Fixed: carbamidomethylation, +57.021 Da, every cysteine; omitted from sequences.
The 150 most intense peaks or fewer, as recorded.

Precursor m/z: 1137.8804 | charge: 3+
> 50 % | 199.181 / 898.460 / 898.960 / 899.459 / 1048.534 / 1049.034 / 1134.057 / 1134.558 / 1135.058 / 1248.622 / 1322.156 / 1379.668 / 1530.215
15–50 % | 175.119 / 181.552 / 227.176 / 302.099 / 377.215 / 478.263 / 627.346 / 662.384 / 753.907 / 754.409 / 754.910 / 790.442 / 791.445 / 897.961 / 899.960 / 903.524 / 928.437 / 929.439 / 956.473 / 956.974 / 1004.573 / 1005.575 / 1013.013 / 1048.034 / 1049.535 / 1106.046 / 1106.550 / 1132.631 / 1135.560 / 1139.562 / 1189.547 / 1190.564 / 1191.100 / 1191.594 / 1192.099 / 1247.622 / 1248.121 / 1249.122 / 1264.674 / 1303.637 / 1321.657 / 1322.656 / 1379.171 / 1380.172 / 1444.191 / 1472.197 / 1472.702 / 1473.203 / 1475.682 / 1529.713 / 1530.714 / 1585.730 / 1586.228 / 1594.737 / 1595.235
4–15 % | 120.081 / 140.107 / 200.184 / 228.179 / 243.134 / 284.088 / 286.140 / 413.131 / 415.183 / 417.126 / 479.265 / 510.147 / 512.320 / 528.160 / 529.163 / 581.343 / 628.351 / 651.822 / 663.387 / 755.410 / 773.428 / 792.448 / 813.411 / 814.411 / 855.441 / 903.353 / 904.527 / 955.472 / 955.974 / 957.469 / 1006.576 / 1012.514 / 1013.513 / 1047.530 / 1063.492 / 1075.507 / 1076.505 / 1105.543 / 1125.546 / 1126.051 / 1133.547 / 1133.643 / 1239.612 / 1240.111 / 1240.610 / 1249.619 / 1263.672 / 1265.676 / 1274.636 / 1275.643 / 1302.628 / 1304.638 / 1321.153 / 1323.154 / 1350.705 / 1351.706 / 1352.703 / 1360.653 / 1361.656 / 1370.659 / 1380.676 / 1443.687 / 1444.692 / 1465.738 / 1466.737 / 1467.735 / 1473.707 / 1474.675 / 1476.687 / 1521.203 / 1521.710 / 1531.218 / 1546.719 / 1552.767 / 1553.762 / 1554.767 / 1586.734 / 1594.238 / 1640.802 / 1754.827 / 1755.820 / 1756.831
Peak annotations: 120.081 is imm(F), 175.119 is y1, 377.215 is y3, 478.263 is y4, 479.265 is y4 13C, 512.320 is b4, 627.346 is b5, 628.351 is b5 13C, 651.822 is b11^2+, 662.384 is y5, 663.387 is y5 13C, 790.442 is y6, 791.445 is y6 13C, 792.448 is y6 13C2, 813.411 is b7, 814.411 is b7 13C, 903.524 is y7, 904.527 is y7 13C, 928.437 is b8, 929.439 is b8 13C, 1004.573 is y8, 1005.575 is y8 13C, 1006.576 is y8 13C2, 1075.507 is b9, 1076.505 is b9 13C, 1132.631 is y9, 1133.643 is y9 13C, 1189.547 is b10, 1263.672 is y10, 1274.636 is a11, 1275.643 is a11 13C, 1302.628 is b11, 1303.637 is b11 13C, 1304.638 is b11 13C2, 1350.705 is y11, 1351.706 is y11 13C, 1352.703 is y11 13C2, 1474.675 is b13, 1475.682 is b13 13C, 1476.687 is b13 13C2, 1640.802 is b15-18, 1755.820 is b16-18, 1756.831 is b16-18 13C
Suggested sequence: RLLEDGEDFNLGDALDSSNSMQTIQK[Propionyl]TTTR (90%)
Modified residues: propionylation on K26 | Bond coverage: 18 of 29 | Source protein: Keratin, type I cytoskeletal 18 (KRT18, P05783) | Location: 382-411 | Measured neutral mass: 3410.619 Da | Order not shown by the fragments: R1-E4, G6-E7, G12-D13, A14-N19

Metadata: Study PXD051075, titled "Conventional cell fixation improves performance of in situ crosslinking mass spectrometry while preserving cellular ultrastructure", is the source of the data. Species in the dataset: Escherichia coli and Homo sapiens. Sample details: strain: A549; material: cells; treatment: 4% formaldehyde fixation; dose: 1 mM labeling reagent; time: 30 min labeling; medium: Ham's F-12K with 10% FBS. For digestion, trypsin was used. These are HCD spectra acquired on Orbitrap Eclipse.